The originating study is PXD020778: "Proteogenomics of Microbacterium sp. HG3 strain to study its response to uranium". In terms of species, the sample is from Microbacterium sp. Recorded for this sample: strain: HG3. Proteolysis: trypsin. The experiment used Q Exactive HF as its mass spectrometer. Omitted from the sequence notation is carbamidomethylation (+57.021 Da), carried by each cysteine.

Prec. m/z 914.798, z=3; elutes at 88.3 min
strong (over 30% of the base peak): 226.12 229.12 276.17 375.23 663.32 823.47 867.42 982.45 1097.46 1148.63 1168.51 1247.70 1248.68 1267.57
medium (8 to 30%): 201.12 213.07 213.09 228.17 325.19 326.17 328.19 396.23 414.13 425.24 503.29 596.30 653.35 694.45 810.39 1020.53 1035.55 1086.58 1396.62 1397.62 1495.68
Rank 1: KVPQVAAEPDLVVEVADDGFCGAVTR
Estimated probability: 0.99
Chemical formula: C119H192N32O40S
Explained intensity: 91%
Backbone bonds with an ion: 16 of 25
Observed mass: 2741.372 Da
Fragment ions: 201.12: internal VT, 213.09: internal PD, 226.12: internal PQ, 228.17: b2, 229.12: internal DL, 276.17: y2, 325.19: internal VPQ, 326.17: internal PDL, 328.19: internal DLV, 375.23: y3, 425.24: internal PDLV, 503.29: y5, 596.30: internal PQVAAE, 653.35: internal PDLVVE, 663.32: y6, 810.39: y7, 823.47: b8, 867.42: y8, 982.45: y9, 1035.55: b10, 1097.46: y10, 1148.63: b11, 1168.51: y11, 1247.70: b12, 1267.57: y12, 1396.62: y13, 1397.62: y13 13C, 1495.68: y14